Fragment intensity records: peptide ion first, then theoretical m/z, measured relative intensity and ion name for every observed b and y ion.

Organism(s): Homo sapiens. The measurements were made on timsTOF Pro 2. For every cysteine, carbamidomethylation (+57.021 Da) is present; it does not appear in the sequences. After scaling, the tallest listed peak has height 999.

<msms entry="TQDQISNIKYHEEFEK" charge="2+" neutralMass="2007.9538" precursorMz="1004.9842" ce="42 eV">
<mz>276.155 423.224 473.199 552.266 586.283 673.315 818.368 900.442 981.431 1109.526 1191.600 1222.610 1336.653 1423.685 1536.769</mz>
<height>726 467 649 688 143 688 753 130 545 999 441 337 298 285 856</height>
<label>"y2" "y3" "b4" "y4" "b5" "b6" "y6" "b8" "y7" "y8" "b10" "y9" "y10" "y11" "y12"</label>
</msms>

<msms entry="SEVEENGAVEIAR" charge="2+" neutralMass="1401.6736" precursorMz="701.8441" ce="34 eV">
<mz>217.082 316.150 359.240 445.193 488.283 574.235 587.351 658.388 688.278 715.410 829.453 958.495 1087.538 1186.606</mz>
<height>403 999 672 980 749 480 730 211 250 519 557 211 500 192</height>
<label>"b2" "b3" "y3" "b4" "y4" "b5" "y5" "y6" "b6" "y7" "y8" "y9" "y10" "y11"</label>
</msms>

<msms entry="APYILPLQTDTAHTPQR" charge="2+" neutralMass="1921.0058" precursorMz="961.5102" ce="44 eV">
<mz>332.160 400.230 445.245 501.278 558.329 638.337 655.381 768.465 810.422 925.449 1026.496 1112.599 1154.555 1364.692 1477.776 1522.790</mz>
<height>321 999 357 518 963 116 232 196 98 205 330 89 178 874 116 125</height>
<label>"b3" "y3" "b4" "y4" "b5" "y5" "b6" "b7" "y7" "y8" "y9" "b10" "y10" "y12" "y13" "b14"</label>
</msms>

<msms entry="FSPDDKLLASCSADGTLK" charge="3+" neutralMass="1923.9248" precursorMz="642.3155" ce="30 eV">
<mz>533.293 561.777 604.330 691.362 739.880 845.919 851.393 889.917 938.425 987.515 1009.462</mz>
<height>465 739 616 479 493 999 137 588 287 766 315</height>
<label>"y5" "y11++" "y6" "y7" "y14++" "y16++" "y8" "b17++" "y9" "b9" "y10"</label>
</msms>

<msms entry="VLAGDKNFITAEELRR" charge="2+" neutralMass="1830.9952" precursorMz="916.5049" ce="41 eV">
<mz>444.304 456.245 573.347 874.474 1134.627 1548.813 1657.891</mz>
<height>449 836 245 224 408 999 489</height>
<label>"y3" "b5" "y4" "y7" "y9" "y13" "b15"</label>
</msms>

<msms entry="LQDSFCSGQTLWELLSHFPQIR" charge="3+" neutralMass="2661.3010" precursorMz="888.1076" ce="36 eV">
<mz>242.150 442.741 444.209 513.314 591.277 660.383 912.991 956.507 1023.420 1036.523 1110.057 1153.573 1211.086 1425.764</mz>
<height>999 788 830 394 352 295 619 816 310 478 718 563 155 155</height>
<label>"b2" "y7++" "b4" "y4" "b5" "y5" "y15++" "y16++" "b9" "y17++" "y18++" "y19++" "y20++" "y11"</label>
</msms>